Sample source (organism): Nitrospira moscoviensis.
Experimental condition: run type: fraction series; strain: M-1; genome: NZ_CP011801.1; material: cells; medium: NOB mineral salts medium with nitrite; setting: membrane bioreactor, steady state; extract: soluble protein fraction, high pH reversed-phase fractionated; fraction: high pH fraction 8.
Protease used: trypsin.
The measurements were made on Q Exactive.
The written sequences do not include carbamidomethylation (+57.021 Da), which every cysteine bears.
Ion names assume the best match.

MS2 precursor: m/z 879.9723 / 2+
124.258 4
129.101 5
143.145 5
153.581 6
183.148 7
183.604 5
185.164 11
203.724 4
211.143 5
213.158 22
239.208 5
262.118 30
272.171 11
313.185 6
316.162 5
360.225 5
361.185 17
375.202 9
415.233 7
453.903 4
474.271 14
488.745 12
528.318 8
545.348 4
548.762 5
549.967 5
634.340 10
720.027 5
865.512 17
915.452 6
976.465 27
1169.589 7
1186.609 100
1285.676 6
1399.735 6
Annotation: 272.171 (y2), 634.340 (y5), 976.465 (y8), 488.745 (y8++), 1186.609 (y10), 1285.676 (y11), 1399.735 (y12), 213.158 (b2), 360.225 (b3), 474.271 (b4), 1169.589 (y10-NH3), 185.164 (a2), 183.148 (internal PL-CO), 211.143 (internal PL), 262.118 (internal FN), 361.185 (internal FNV), 375.202 (internal LFN)
Leading candidate: VLFNVPLPMNPQHPR (firm, 99%)
Modified residues: none
Chemical formula: C81H127N23O19S
Calculated monoisotopic mass: 1757.9399 Da
Explained intensity: 74%
Cleavages seen: 7 of 14
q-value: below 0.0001
Protein match: Uncharacterized protein (NITMOv2_3986, A0A0K2GHD6)
Protein positions: 151-165
Protein's organism: Nitrospira moscoviensis
Observed mass: 1757.930 Da